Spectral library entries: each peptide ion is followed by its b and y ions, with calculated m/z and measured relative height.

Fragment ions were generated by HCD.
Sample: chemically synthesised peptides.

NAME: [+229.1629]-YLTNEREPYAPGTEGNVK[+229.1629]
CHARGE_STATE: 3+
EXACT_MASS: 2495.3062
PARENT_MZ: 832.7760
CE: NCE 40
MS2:
376.276 : 100% [y1]
393.234 : 63% [b1]
1030.573 : 46% [y8]
506.318 : 41% [b2]
646.409 : 37% [y4]
850.451 : 30% [b5]
475.344 : 29% [y2]
721.408 : 28% [b4]
607.365 : 26% [b3]
503.780 : 18% [b6^2]
933.520 : 18% [y7]
775.451 : 15% [y5]
698.359 : 13% [b9^2]
876.499 : 12% [y6]
589.387 : 11% [y3]
733.878 : 11% [b10^2]
1101.610 : 10% [y9]
1011.492 : 9% [b16^2]
1466.748 : 8% [b10]
568.301 : 7% [b7^2]
1006.552 : 7% [b6]
1361.726 : 7% [y11]
1395.711 : 7% [b9]
515.790 : 6% [y8^2]
616.827 : 6% [b8^2]
945.481 : 6% [y15^2]
954.470 : 6% [b15^2]
810.915 : 5% [b12^2]
1135.594 : 5% [b7]
1052.547 : 4% [y17^2]
782.404 : 3% [b11^2]
823.939 : 3% [y13^2]
861.438 : 3% [b13^2]
888.460 : 3% [y14^2]
925.960 : 3% [b14^2]
996.005 : 2% [y16^2]

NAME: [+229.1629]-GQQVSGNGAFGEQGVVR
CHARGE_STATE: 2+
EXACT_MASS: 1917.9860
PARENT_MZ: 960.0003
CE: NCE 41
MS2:
543.309 : 100% [b3]
415.250 : 76% [b2]
175.119 : 72% [y1]
287.192 : 56% [b1]
558.336 : 43% [y5]
642.377 : 40% [b4]
1028.532 : 25% [b9]
957.495 : 20% [b8]
1277.623 : 19% [y13]
430.277 : 18% [y4]
729.409 : 18% [b5]
900.474 : 14% [b7]
274.187 : 12% [y2]
1019.527 : 12% [y10]
744.400 : 11% [y7]
1190.591 : 10% [y12]
786.431 : 9% [b6]
891.468 : 8% [y8]
1376.692 : 8% [y14]
373.256 : 7% [y3]
962.505 : 6% [y9]
1133.570 : 5% [y11]
687.378 : 4% [y6]
1361.665 : 4% [b12]

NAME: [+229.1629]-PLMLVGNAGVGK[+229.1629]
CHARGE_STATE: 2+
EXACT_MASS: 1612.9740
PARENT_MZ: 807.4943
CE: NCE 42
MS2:
571.348 : 100% [b3]
440.307 : 76% [b2]
684.432 : 61% [b4]
433.297 : 53% [y2]
831.489 : 37% [y7]
589.387 : 30% [y4]
376.276 : 27% [y1]
783.500 : 24% [b5]
660.424 : 19% [y5]
930.557 : 17% [y8]
532.366 : 14% [y3]
954.564 : 14% [b7]
840.521 : 11% [b6]
774.467 : 10% [y6]
1025.602 : 8% [b8]
1043.641 : 8% [y9]
1082.623 : 7% [b9]
1174.682 : 6% [y10]
327.223 : 5% [b1]
1181.691 : 3% [b10]

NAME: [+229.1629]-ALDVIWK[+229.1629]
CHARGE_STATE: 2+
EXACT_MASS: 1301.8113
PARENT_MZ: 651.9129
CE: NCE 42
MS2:
529.318 : 100% [b3]
376.276 : 45% [y1]
301.207 : 41% [b1]
628.387 : 40% [b4]
562.355 : 39% [y2]
741.471 : 20% [b5]
675.439 : 14% [y3]
414.291 : 13% [b2]
774.508 : 8% [y4]
889.534 : 3% [y5]
927.550 : 3% [b6]
1002.619 : 3% [y6]

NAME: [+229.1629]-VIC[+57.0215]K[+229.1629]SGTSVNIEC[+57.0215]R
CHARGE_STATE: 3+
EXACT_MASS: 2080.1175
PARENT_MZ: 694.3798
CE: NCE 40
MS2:
335.150 : 100% [y2]
752.932 : 92% [b10^2]
329.239 : 83% [b1]
175.119 : 71% [y1]
646.376 : 50% [b8^2]
1122.521 : 40% [y10]
442.323 : 39% [b2]
876.950 : 30% [y13^2]
695.910 : 27% [b9^2]
1035.489 : 27% [y9]
820.408 : 25% [y12^2]
602.860 : 23% [b7^2]
691.319 : 17% [y5]
480.309 : 15% [b4^2]
602.353 : 15% [b3]
464.192 : 13% [y3]
577.276 : 11% [y4]
523.825 : 10% [b5^2]
809.474 : 10% [b11^2]
978.467 : 10% [y8]
552.336 : 9% [b6^2]
740.393 : 9% [y11^2]
790.388 : 9% [y6]
873.995 : 9% [b12^2]
954.010 : 7% [b13^2]
1752.893 : 4% [y13]
1291.744 : 3% [b8]

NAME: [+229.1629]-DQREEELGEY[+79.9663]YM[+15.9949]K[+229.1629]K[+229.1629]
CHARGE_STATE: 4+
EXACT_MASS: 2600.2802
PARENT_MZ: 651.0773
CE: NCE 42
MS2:
345.197 : 100% [b1]
376.276 : 47% [y1]
508.746 : 46% [b6^2]
658.320 : 37% [b9^2]
444.225 : 22% [b5^2]
367.270 : 14% [y2^2]
593.799 : 14% [b8^2]
315.182 : 13% [b3^2]
565.288 : 13% [b7^2]
779.835 : 9% [b10^2]
379.703 : 8% [b4^2]
473.256 : 7% [b2]
1016.485 : 7% [b6]
1065.023 : 5% [y12^2]
861.367 : 3% [b11^2]

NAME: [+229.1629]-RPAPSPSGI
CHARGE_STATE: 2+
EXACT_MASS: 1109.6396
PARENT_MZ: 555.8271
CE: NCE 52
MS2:
386.271 : 100% [b1]
132.102 : 67% [y1]
373.208 : 66% [y4]
326.211 : 46% [b4^2]
189.123 : 39% [y2]
369.727 : 34% [b5^2]
554.361 : 31% [b3]
276.155 : 23% [y3]
483.324 : 20% [b2]
738.446 : 16% [b5]
460.240 : 12% [y5]
557.293 : 12% [y6]
418.253 : 10% [b6^2]
651.414 : 10% [b4]
461.769 : 6% [b7^2]
490.280 : 4% [b8^2]
725.383 : 4% [y8]
628.330 : 3% [y7]

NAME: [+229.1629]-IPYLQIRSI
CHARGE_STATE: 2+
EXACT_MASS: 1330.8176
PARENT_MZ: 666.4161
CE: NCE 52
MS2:
343.254 : 100% [b1]
603.370 : 38% [b3]
440.307 : 13% [b2]
375.235 : 11% [y3]
616.378 : 9% [y5]
219.134 : 8% [y2]
716.454 : 7% [b4]
989.578 : 6% [y8]
132.102 : 5% [y1]
488.319 : 5% [y4]
729.462 : 5% [y6]
892.525 : 3% [y7]
844.513 : 2% [b5]

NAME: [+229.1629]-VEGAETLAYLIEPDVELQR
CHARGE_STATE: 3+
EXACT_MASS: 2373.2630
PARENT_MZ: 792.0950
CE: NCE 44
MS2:
816.430 : 100% [b6]
715.382 : 71% [b5]
856.452 : 61% [y7]
1000.551 : 61% [b8]
644.373 : 51% [y5]
586.340 : 41% [b4]
929.514 : 39% [b7]
175.119 : 34% [y1]
416.262 : 21% [y3]
1098.579 : 19% [y9]
515.303 : 18% [b3]
985.495 : 17% [y8]
458.281 : 16% [b2]
329.239 : 15% [b1]
759.400 : 12% [y6]
545.304 : 9% [y4]
1163.615 : 9% [b9]
303.178 : 8% [y2]
1211.663 : 4% [y10]
1374.726 : 2% [y11]
428.730 : 1% [y7^2]

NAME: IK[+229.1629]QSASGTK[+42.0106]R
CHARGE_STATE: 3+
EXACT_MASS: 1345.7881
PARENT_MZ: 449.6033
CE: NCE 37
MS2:
590.326 : 100% [y5]
471.349 : 82% [b2]
661.363 : 62% [y6]
503.294 : 43% [y4]
748.395 : 39% [y7]
175.119 : 37% [y1]
617.359 : 34% [y9^2]
446.272 : 13% [y3]
345.224 : 12% [y2]
300.208 : 9% [b3^2]
599.408 : 8% [b3]
343.724 : 7% [b4^2]
236.178 : 6% [b2^2]

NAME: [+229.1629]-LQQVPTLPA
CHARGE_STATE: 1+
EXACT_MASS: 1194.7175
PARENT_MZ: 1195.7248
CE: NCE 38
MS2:
599.371 : 100% [b3]
471.313 : 50% [b2]
698.440 : 35% [b4]
343.254 : 25% [b1]
187.108 : 8% [y2]
896.540 : 8% [b6]
300.192 : 2% [y3]
795.493 : 2% [b5]
498.292 : 1% [y5]
1009.624 : 1% [b7]

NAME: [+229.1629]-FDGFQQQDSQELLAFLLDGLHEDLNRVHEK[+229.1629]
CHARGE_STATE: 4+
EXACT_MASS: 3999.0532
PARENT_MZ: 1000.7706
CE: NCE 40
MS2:
838.458 : 100% [y12^2]
824.414 : 92% [b5]
952.473 : 90% [b6]
696.355 : 72% [b4]
376.276 : 44% [y1]
1195.558 : 40% [b8]
1080.531 : 35% [b7]
549.287 : 33% [b3]
1118.108 : 33% [y17^2]
492.266 : 32% [b2]
895.971 : 30% [y13^2]
1082.589 : 27% [y16^2]
753.405 : 24% [y10^2]
1009.055 : 24% [y15^2]
1124.674 : 24% [y7]
1282.590 : 18% [b9]
505.318 : 17% [y2]
562.841 : 15% [y7^2]
1174.650 : 15% [y18^2]
642.377 : 12% [y3]
1239.701 : 11% [y8]
1368.743 : 11% [y9]
741.446 : 10% [y4]
377.239 : 9% [b1]
620.354 : 9% [y8^2]
684.875 : 8% [y9^2]
1505.802 : 8% [y10]
1410.649 : 7% [b10]
1539.691 : 6% [b11]
559.307 : 5% [y12^3]
897.547 : 5% [y5]
635.344 : 4% [y14^3]

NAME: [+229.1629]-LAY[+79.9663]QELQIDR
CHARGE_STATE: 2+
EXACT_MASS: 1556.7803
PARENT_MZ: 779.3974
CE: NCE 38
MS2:
175.119 : 100% [y1]
343.254 : 51% [b1]
914.422 : 33% [b5]
414.291 : 31% [b2]
644.373 : 23% [y5]
657.321 : 20% [b3]
785.380 : 18% [b4]
290.146 : 15% [y2]
1215.541 : 14% [y9]
1027.506 : 13% [b6]
1383.676 : 12% [b9]
531.289 : 11% [y4]
403.230 : 9% [y3]
1155.565 : 9% [b7]
901.474 : 6% [y7]
773.415 : 5% [y6]
1144.503 : 4% [y8]
1268.649 : 2% [b8]

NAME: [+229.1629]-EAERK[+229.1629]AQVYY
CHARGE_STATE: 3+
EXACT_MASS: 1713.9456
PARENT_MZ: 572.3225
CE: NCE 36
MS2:
636.377 : 100% [b7^2]
345.145 : 77% [y2]
559.292 : 77% [b3]
678.877 : 73% [y9^2]
182.081 : 58% [y1]
578.837 : 46% [y7^2]
430.250 : 42% [b2]
685.911 : 42% [b8^2]
359.213 : 38% [b1]
358.200 : 23% [b4^2]
715.394 : 15% [b4]
767.443 : 15% [b9^2]
1000.567 : 12% [y6]
536.829 : 8% [b5^2]